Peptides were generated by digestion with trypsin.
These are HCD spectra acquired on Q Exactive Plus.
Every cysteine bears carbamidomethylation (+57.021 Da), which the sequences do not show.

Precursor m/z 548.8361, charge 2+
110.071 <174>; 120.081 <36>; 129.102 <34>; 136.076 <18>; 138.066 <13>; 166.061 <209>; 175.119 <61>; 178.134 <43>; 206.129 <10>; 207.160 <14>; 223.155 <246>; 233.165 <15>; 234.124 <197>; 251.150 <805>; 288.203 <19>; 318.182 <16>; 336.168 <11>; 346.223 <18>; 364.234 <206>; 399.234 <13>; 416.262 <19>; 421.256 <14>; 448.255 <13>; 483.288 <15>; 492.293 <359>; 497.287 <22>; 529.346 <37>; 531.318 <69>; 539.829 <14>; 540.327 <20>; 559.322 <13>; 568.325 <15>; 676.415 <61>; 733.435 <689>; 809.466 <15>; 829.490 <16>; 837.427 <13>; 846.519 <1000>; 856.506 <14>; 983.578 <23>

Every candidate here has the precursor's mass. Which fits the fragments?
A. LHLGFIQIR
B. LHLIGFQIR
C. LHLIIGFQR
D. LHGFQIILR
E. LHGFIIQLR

A
In terms of matched b and y ions, the counts are 14 for A, 10 for B, 7 for C, 7 for D and 10 for E.

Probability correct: 0.99
Fragment ions: y1 at 175.119 | y2 at 288.203 | y3 at 416.262 | y4 at 529.346 | y5 at 676.415 | y6 at 733.435 | y7 at 846.519 | y8 at 983.578 | y8++ at 492.293 | b2 at 251.150 | b3 at 364.234 | b4 at 421.256 | b5 at 568.325 | b7 at 809.466 | y3-NH3 at 399.234 | y7-NH3 at 829.490 | b3-H2O at 346.223 | a2 at 223.155 | precursor-H2O++ at 539.829 | precursor-NH3++ at 540.327 | int(LGF) at 318.182 | imm(H) at 110.071 | imm(F) at 120.081